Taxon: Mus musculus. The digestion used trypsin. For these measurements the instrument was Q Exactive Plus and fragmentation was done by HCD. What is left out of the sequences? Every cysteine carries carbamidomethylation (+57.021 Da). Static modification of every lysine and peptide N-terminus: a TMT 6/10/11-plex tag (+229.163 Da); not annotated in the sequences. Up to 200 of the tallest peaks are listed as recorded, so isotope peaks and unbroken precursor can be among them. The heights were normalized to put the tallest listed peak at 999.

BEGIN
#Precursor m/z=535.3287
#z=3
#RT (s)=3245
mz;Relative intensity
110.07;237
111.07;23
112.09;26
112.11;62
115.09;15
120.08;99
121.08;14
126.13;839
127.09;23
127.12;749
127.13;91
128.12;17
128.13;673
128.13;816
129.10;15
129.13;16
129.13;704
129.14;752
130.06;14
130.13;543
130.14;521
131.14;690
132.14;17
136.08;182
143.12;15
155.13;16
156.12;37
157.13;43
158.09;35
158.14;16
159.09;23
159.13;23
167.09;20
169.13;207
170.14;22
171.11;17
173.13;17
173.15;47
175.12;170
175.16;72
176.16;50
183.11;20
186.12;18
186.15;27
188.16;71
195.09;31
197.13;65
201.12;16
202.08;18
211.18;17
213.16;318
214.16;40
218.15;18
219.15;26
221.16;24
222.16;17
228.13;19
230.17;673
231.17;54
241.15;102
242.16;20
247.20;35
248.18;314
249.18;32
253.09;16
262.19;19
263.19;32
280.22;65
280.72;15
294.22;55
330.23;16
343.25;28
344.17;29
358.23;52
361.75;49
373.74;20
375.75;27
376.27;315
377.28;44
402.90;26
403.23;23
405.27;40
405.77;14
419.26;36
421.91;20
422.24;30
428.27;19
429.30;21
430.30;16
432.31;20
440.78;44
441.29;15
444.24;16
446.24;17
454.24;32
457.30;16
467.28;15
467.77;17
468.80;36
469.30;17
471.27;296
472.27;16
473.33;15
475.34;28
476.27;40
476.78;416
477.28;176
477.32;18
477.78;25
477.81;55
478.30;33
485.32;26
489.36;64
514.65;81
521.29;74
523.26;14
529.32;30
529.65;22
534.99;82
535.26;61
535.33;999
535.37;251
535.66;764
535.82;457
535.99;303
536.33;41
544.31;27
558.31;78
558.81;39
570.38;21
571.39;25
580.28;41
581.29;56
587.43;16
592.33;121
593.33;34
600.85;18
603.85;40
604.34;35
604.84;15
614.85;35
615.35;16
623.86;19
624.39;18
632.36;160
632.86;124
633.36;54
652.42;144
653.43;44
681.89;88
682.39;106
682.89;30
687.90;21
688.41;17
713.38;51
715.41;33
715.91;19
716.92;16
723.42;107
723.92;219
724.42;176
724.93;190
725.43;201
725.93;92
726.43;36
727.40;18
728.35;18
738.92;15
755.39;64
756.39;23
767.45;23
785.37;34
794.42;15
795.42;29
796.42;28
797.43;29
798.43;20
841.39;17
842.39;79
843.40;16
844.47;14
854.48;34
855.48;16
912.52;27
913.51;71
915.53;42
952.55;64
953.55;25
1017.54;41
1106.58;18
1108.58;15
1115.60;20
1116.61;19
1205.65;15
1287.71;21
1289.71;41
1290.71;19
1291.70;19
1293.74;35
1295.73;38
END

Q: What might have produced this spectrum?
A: KYSDYIK (probable, 90%)

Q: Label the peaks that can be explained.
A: 126.13 (reporter), 127.12 (reporter), 127.13 (reporter), 128.12 (reporter), 128.13 (reporter), 128.13 (reporter), 129.13 (reporter), 129.13 (reporter), 129.14 (reporter), 130.13 (reporter), 130.14 (reporter), 131.14 (reporter), 132.14 (reporter M+1), 136.08 (Imm-Y), 230.17 (intact tag), 231.17 (intact tag M+1), 294.22 (b(1)^2+), 375.75 (b(2)^2+), 376.27 (y(1)), 377.28 (y(1) M+1), 419.26 (b(3)^2+), 467.77 (b(4)-18^2+), 476.78 (b(4)^2+), 477.28 (b(4)^2+ M+1), 477.78 (b(4)^2+ M+2), 489.36 (y(2)), 529.32 (prec-18^3+), 529.65 (prec-18^3+ M+1), 535.33 (prec^3+), 535.66 (prec^3+ M+1), 535.99 (prec^3+ M+2), 536.33 (prec^3+ M+3), 558.31 (b(5)^2+), 558.81 (b(5)^2+ M+1), 587.43 (b(1)), 614.85 (b(6)^2+), 615.35 (b(6)^2+ M+1), 652.42 (y(3)), 653.43 (y(3) M+1), 767.45 (y(4)), 854.48 (y(5)), 855.48 (y(5) M+1), 952.55 (b(4)), 953.55 (b(4) M+1), 1017.54 (y(6)), 1115.60 (b(5)), 1116.61 (b(5) M+1)

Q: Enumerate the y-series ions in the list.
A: y1, y2, y3, y4, y5 and y6.

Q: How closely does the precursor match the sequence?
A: Calculated m/z: 535.3269; error: +3.3 ppm.

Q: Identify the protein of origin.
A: DNA (cytosine-5)-methyltransferase 1 (Dnmt1, P13864), residues 979 to 985.

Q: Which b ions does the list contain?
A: b1, b2, b3, b4, b5 and b6.